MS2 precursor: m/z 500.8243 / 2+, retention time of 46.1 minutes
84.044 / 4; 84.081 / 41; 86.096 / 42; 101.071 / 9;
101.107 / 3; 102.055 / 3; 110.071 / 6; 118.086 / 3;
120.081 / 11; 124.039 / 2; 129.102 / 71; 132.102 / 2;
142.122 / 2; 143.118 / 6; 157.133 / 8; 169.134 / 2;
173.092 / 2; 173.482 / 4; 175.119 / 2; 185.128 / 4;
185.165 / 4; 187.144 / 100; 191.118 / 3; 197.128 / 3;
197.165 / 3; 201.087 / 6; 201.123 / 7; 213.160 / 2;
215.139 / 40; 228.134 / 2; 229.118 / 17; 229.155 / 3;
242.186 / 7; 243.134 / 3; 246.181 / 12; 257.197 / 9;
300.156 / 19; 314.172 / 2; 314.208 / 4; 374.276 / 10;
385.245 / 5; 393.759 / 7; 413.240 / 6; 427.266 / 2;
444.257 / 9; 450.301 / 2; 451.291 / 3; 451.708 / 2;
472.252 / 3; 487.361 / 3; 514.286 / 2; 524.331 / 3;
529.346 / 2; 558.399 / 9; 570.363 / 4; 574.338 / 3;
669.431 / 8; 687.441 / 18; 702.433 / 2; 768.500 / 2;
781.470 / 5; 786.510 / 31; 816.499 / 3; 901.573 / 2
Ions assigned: 118.086 (y1 +V), 246.181 (y2 +K), 374.276 (y3 +K), 487.361 (y4 +I), 558.399 (y5 +A), 687.441 (y6 +E), 786.510 (y7 +V), 393.759 (y7(2+)), 450.301 (y8(2+) +L), 215.139 (b2 +TL), 314.208 (b3 +V), 514.286 (b5 +EA), 229.155 (y2-NH3), 669.431 (y6-H2O), 768.500 (y7-H2O), 385.245 (y7-NH3(2+)), 197.128 (b2-H2O), 187.144 (a2), 157.133 (internal AI-CO), 173.092 (internal EA-CO), 185.128 (internal AI), 185.165 (internal LV-CO), 201.087 (internal EA), 201.123 (internal VE-CO), 213.160 (internal LV), 229.118 (internal VE), 242.186 (internal IK), 257.197 (internal KK), 300.156 (internal VEA), 314.172 (internal EAI), 413.240 (internal LVEA), 84.044 (immonium E-H2O), 84.081 (immonium K-NH3), 86.096 (immonium L/I), 101.107 (immonium K), 102.055 (immonium E)
Sequence: TLVEAIKKV, probability 99%
Modifications: none; Molecular formula: C46H85N11O13; Calculated monoisotopic mass: 999.6328 Da; Error: +1.2 ppm; Explained intensity: 72%; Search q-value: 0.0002; Neutral mass: 999.634 Da; Residues the ladder does not order: none

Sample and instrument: The biological source of the sample is Homo sapiens. A protease was not used on the sample before the peptides were measured. The peptide ions were fragmented by HCD; the mass spectrometer was Orbitrap Fusion.